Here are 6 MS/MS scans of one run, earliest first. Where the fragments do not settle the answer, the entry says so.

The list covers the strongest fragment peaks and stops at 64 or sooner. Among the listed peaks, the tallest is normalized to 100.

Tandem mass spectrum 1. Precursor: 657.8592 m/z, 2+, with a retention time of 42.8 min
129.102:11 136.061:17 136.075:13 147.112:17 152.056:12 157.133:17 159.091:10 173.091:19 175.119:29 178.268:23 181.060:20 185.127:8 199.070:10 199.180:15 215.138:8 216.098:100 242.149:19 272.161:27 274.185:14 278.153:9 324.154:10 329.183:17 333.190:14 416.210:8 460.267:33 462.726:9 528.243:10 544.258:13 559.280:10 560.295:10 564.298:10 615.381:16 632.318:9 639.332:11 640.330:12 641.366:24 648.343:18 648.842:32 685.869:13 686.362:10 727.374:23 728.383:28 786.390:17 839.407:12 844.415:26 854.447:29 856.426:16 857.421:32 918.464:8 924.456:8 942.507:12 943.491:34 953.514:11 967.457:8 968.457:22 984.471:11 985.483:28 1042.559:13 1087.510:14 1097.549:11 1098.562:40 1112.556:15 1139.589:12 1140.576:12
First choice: ALGNGLRGDVWR via the M+1 peak
Chance of being right: 99%
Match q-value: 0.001 | Taxon: Mus musculus | Observed mass: 1313.704 Da (M+1 peak)
Marked peaks: 157.133 a2 | 159.091 W immonium | 175.119 y1 | 185.127 b2 | 242.149 b3 | 333.190 b7-NH3++ | 460.267 y3 | 632.318 y5 | 648.842 precursor-NH3++ | 854.447 b9 | 953.514 b10 | 1112.556 y10-NH3 | 1139.589 b11

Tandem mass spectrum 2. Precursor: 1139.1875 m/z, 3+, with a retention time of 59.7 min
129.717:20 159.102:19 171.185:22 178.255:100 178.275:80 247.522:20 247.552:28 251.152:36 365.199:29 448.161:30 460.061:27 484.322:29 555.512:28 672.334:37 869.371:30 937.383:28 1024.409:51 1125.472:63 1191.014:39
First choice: LHNPPTVNYPPNQGQMDLC(cam)ITSGC(cam)QDGLC(cam)K via the M+1 peak
Chance of being right: 55%
Observed mass: 3414.541 Da (M+1 peak)
Marked peaks: 251.152 b2 | 365.199 b3 | 937.383 y8 | 1024.409 y9 | 1125.472 y10

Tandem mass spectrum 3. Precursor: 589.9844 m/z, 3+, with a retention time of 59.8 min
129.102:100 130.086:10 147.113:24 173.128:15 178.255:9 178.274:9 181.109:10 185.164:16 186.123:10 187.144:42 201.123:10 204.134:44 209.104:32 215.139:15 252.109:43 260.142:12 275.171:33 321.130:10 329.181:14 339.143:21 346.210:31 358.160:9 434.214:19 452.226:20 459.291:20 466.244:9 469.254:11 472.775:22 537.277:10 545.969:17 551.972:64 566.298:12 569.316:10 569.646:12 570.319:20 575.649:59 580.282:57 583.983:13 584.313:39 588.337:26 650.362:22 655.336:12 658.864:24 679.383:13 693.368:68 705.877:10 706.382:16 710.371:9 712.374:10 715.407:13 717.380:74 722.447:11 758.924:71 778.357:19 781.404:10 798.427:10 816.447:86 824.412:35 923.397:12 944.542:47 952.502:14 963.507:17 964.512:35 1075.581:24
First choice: (carb)-AHSIQIMKVEEIAAGK
Chance of being right: 80%
Observed mass: 1766.931 Da
Marked peaks: 129.102 y1-H2O | 130.086 y1-NH3 | 147.113 y1 | 173.128 SI-CO internal | 186.123 y2-H2O | 201.123 SI internal | 204.134 y2 | 252.109 b2 | 260.142 MK internal | 275.171 y3 | 321.130 b3-H2O | 329.181 y4-NH3 | 339.143 b3 | 346.210 y4 | 358.160 VEE internal | 434.214 b4-H2O | 452.226 b4 | 459.291 y5 | 466.244 HSIQ internal | 472.775 y9++ | 551.972 y15+++ | 570.319 y6-H2O | 580.282 b5 | 583.983 precursor-H2O+++ | 584.313 precursor-NH3+++ | 588.337 y6 | 655.336 b11++ | 658.864 y12++ | 693.368 b6 | 715.407 y13++ | 717.380 y7 | 758.924 y14++ | 798.427 y8-H2O | 816.447 y8 | 824.412 b7 | 944.542 y9 | 952.502 b8 | 1075.581 y10

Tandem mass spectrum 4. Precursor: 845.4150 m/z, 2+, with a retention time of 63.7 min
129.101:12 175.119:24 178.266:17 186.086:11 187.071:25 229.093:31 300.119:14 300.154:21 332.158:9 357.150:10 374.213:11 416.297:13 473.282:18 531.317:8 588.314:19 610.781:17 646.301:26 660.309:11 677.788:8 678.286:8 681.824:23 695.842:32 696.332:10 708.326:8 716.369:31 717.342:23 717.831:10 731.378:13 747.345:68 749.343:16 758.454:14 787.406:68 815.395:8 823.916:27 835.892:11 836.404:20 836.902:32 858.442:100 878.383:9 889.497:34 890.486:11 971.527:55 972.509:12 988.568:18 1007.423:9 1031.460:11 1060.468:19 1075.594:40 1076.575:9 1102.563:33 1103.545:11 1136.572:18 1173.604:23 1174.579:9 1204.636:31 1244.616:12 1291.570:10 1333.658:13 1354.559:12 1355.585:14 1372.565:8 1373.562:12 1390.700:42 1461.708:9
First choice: (carb)-ANAGEESVMNLDKLR
Chance of being right: 80%
Observed mass: 1688.815 Da
Marked peaks: 175.119 y1 | 229.093 b2 | 357.150 b4 | 416.297 y3 | 531.317 y4 | 695.842 y12++ | 731.378 y13++ | 749.343 b14-H2O++ | 758.454 y6 | 836.404 precursor-H2O++ | 836.902 precursor-NH3++ | 889.497 y7 | 971.527 y8-NH3 | 988.568 y8 | 1075.594 y9 | 1204.636 y10 | 1333.658 y11 | 1390.700 y12 | 1461.708 y13

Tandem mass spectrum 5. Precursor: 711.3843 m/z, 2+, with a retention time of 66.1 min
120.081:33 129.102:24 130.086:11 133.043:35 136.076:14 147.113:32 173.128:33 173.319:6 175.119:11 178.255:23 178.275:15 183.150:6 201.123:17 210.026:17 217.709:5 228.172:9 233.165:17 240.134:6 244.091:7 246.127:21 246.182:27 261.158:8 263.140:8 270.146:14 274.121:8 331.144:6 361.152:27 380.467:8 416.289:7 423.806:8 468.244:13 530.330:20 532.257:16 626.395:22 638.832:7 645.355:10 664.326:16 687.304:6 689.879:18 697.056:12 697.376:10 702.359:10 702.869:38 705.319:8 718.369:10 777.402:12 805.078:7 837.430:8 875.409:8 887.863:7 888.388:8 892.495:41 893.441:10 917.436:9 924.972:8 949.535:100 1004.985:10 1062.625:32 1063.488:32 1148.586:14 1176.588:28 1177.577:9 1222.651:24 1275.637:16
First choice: (carb)-RFSMVIDNGIVK
Chance of being right: 80%
Observed mass: 1420.754 Da
Marked peaks: 120.081 F immonium | 129.102 y1-H2O | 130.086 y1-NH3 | 147.113 y1 | 228.172 y2-H2O | 246.182 y2 | 416.289 y4 | 530.330 y5 | 532.257 b9++ | 645.355 y6 | 664.326 b5 | 702.869 precursor-NH3++ | 777.402 b6 | 875.409 b7-NH3 | 1063.488 b9 | 1148.586 a10 | 1176.588 b10 | 1222.651 y11 | 1275.637 b11

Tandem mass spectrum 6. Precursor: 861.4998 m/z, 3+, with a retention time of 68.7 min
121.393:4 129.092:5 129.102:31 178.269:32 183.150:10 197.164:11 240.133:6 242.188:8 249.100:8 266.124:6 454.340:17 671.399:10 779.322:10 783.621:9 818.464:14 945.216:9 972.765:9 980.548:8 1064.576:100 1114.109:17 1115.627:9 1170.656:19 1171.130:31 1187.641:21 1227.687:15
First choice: KILVPALMVTAEKDIVLRPEMSK via the M+1 peak
Chance of being right: 60%
Observed mass: 2581.478 Da (M+1 peak)
Marked peaks: 129.102 y1-H2O | 242.188 b2 | 454.340 b4 | 818.464 y22+++ | 980.548 y17++ | 1064.576 y19++ | 1114.109 y20++ | 1170.656 y21++ | 1187.641 y10

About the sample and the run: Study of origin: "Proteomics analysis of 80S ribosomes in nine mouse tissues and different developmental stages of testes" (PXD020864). The sample was prepared from Mus musculus. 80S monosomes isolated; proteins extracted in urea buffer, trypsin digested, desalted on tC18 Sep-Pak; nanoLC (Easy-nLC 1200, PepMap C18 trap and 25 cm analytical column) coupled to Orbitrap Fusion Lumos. Recorded for this sample: material: kidney; time: adult; extract: 80S ribosome (monosome) proteins. Digestion of the proteins employed trypsin. The instrument was Orbitrap Fusion Lumos, and the fragmentation method was HCD.